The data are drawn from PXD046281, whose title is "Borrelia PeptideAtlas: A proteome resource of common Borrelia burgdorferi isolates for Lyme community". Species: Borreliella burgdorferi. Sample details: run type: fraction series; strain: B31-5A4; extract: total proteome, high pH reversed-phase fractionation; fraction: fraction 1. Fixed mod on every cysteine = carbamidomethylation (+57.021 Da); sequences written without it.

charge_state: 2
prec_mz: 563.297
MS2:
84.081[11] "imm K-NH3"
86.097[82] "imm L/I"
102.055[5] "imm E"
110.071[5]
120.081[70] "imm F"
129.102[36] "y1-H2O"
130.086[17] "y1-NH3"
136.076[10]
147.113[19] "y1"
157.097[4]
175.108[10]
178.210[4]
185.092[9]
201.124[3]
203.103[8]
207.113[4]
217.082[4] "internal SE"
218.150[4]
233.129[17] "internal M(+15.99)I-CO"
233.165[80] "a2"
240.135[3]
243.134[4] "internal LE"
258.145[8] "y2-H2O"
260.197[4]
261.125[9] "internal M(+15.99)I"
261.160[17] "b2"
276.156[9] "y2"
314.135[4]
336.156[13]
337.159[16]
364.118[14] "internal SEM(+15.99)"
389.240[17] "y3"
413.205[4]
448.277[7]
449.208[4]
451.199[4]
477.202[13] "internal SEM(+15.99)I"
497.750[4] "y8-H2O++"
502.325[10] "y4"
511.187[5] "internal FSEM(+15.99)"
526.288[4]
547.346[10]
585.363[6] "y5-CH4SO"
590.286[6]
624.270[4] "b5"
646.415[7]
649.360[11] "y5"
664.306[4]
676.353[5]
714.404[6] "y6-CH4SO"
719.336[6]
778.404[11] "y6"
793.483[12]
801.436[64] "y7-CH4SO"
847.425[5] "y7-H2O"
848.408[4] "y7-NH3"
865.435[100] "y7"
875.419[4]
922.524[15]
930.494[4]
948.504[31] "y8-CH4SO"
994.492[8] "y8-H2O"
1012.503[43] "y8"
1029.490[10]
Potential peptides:
  IFSEM(+15.99)ILEK (secure, 99%)
PTMs: oxidation on M5
Chemical formula: C51H84N10O16S
Calculated monoisotopic mass: 1124.5787 Da
Intensity explained: 78%
Observed mass: 1124.579 Da